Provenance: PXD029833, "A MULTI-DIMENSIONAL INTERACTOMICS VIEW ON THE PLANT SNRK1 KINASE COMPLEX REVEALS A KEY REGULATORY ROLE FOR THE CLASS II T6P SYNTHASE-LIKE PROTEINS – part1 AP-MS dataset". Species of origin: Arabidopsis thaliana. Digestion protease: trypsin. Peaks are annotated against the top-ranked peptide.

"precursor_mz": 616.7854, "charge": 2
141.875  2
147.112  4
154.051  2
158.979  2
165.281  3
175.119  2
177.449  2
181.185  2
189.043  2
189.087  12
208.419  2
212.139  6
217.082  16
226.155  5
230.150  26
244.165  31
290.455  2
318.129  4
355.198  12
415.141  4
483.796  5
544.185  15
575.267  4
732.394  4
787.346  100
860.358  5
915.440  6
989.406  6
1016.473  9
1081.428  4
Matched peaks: y1 +K at 147.112 | y2 +P at 244.165 | y5 +SDE at 575.267 | y7 +PD at 787.346 | y8 +K at 915.440 | b2 +SE at 217.082 | b3 +T at 318.129 | b8 at 860.358 | b9 +E at 989.406 | y2-H2O at 226.155 | y3-H2O at 355.198 | a2 at 189.087 | internal TK-H2O at 212.139 | internal TK at 230.150 | internal PDSDE at 544.185
Shortlist: {"SETKPDSDEPK": 0.99}
Mods: none
Formula: C50H81N13O23
Theoretical neutral mass: 1231.5568 Da
Precursor error: -0.5 ppm
Matched intensity: 84%
Cleavages seen: 7 of 10
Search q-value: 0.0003
Order not shown by the fragments: S1-E2, P5-D6, S7-D8